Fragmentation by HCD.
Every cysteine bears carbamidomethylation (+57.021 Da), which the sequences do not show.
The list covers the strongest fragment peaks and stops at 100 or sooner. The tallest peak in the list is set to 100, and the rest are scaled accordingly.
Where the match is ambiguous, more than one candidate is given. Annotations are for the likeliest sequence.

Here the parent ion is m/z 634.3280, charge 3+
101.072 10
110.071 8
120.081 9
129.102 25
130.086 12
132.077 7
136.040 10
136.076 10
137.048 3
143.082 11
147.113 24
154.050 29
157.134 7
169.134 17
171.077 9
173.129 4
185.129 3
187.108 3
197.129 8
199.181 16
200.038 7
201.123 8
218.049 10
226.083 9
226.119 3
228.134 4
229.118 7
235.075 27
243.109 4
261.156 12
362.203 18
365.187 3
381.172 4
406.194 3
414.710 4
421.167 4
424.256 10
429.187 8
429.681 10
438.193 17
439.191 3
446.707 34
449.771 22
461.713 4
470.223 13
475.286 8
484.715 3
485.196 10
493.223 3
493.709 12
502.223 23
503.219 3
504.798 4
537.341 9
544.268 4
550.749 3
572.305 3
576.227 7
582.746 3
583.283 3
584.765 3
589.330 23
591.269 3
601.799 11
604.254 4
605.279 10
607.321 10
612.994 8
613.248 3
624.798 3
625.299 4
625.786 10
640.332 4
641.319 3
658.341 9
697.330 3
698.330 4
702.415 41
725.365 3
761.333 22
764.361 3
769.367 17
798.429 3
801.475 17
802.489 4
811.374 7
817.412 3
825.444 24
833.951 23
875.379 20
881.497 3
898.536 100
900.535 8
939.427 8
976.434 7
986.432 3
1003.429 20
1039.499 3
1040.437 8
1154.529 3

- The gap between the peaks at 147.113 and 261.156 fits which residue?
  The gap equals 114.043 and corresponds to asparagine (N), which has a residue mass of 114.043.

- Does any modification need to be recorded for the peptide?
  Yes, as follows: oxidation on M2.

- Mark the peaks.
  - y1 +K, 147.113
- y2 +N, 261.156
- y3 +T, 362.203
- y4 +I, 475.286
- y5 +N, 589.330
- y6 +L, 702.415
- y8 +PV, 898.536
- y8++, 449.771
- y14++, 798.429
- y15++ +A, 833.951
- b2 +SM[Oxidation], 235.075
- b7, 761.333
- b7++, 381.172
- b8 +N, 875.379
- b8++, 438.193
- b9 +Q, 1003.429
- b9++, 502.223
- b10++ +P, 550.749
- y1-H2O, 129.102
- y1-NH3, 130.086
- y5-NH3, 572.305
- y9-H2O++, 504.798
- y15-NH3++, 825.444
- b2-CH4SO, 171.077
- b8-H2O++, 429.187
- b8-NH3++, 429.681
- b9-NH3++, 493.709
- precursor-CH4SO+++, 612.994
- internal-PV-CO, 169.134
- internal-PV, 197.129
- internal-QP, 226.119
- internal-LN, 228.134
- internal-QN, 243.109
- internal-PVLN, 424.256
- internal-PVLNI, 537.341
- immonium Q, 101.072

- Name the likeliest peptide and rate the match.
  SM[Oxidation]ANRGQNQPVLNITNK (confidence 99%)